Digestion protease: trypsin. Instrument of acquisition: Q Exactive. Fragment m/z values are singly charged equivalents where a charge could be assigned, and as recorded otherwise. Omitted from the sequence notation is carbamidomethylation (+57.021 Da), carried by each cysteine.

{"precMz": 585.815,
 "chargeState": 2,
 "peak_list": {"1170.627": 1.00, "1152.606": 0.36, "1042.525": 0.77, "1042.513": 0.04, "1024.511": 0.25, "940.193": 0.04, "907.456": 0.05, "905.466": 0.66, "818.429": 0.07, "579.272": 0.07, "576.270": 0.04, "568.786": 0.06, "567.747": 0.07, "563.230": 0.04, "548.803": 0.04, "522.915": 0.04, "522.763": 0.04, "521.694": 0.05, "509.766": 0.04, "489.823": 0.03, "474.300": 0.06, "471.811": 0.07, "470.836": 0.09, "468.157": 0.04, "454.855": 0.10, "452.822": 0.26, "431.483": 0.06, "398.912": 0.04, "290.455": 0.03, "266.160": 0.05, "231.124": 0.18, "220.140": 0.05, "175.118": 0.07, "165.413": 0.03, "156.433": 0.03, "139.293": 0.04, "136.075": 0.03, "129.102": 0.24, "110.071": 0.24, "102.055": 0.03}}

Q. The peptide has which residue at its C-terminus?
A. Arginine, symbol R.

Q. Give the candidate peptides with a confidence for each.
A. KHSQTDLVSR
Assignment confidence: very strong

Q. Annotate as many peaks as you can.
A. 110.07 [Imm-H] | 175.12 [y1] | 266.16 [b2] | 474.30 [y4] | 818.43 [y7] | 905.47 [y8] | 1024.51 [y9-H2O] | 1042.53 [y9]